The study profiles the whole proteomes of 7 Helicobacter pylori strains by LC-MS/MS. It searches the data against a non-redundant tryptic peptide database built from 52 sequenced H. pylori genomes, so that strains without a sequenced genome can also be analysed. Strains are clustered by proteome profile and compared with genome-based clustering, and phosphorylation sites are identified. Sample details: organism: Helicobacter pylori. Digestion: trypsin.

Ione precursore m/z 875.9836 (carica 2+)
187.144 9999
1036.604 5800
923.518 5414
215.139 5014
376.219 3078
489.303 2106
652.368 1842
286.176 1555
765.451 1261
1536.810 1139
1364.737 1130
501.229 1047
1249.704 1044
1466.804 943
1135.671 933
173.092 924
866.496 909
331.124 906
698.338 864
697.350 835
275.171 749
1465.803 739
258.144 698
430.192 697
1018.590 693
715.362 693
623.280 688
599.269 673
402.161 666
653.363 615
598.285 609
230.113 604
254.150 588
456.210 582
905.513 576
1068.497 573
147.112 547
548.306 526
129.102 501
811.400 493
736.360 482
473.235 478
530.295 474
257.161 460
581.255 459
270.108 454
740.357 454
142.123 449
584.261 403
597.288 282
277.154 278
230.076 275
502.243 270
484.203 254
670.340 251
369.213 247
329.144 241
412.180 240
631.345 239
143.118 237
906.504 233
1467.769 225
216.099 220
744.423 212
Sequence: TIATDNVLGTLYLTQK
ID confidence: near certain, 99%
Modified residues: none | Formula: C78H131N19O26 | Mass error: +0.8 ppm | Share of listed intensity explained: 80% | Order taken from the database: T1-I2
Annotation:
129.102,y1-H2O
147.112,y1
173.092,AT internal
187.144,a2
215.139,b2
230.076,DN internal
230.113,TQ internal
257.161,y2-H2O
258.144,y2-NH3
275.171,y2
277.154,LY internal
286.176,b3
329.144,DNV internal
331.124,TDN internal
369.213,b4-H2O
376.219,y3
402.161,ATDN internal
430.192,TDNV internal
489.303,y4
598.285,b6-H2O
599.269,b6-NH3
652.368,y5
653.363,y5 isotope
697.350,b7-H2O
698.338,b7-NH3
715.362,b7
765.451,y6
866.496,y7
905.513,y8-H2O
906.504,y8-H2O isotope
923.518,y8
1018.590,y9-H2O
1036.604,y9
1135.671,y10
1249.704,y11
1364.737,y12